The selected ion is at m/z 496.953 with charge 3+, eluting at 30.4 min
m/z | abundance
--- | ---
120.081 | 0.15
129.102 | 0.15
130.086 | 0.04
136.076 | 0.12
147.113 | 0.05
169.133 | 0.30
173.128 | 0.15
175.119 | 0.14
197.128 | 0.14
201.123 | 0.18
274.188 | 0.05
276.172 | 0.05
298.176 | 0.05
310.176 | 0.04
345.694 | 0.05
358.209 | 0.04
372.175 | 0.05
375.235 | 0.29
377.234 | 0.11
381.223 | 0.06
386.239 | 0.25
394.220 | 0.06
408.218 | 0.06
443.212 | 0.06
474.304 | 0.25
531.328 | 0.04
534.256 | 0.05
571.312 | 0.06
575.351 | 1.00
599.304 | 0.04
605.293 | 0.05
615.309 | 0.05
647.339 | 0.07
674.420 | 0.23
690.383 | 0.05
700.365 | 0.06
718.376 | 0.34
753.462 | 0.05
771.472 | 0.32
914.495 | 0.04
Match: FKEELAPVTVTVR
Confidence: 99%
Modifications: none
Calculated monoisotopic mass: 1487.8348 Da
Explained intensity: 85%
Measured neutral mass: 1487.837 Da
Order taken from the database: F1-K2
Labelled peaks: y5 (575.351) | b6 (718.376) | y7 (771.472) | PV-CO internal (169.133) | y3 (375.235) | y7 2+ (386.239) | y4 (474.304) | y6 (674.420) | VT internal (201.123) | VT-CO internal (173.128) | Imm-F (120.081) | PV internal (197.128) | y1 (175.119) | y7-H2O 2+ (377.234) | b5 (647.339) | b7 2+ (408.218) | EELA internal (443.212) | b6-H2O (700.365) | y7-H2O (753.462) | PVT internal (298.176) | b4 (534.256) | b2 (276.172) | y2 (274.188) | a6 (690.383) | EEL internal (372.175) | b8 (914.495) | y3-NH3 (358.209)

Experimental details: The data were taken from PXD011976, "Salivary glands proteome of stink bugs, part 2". Organism(s): Nezara viridula. The sample: material: salivary glands; sex and stage: mature female; extract: soluble protein extract, trypsin digest. Enzymatic digestion was performed using trypsin. The mass spectrometer used for acquisition was Q Exactive Plus.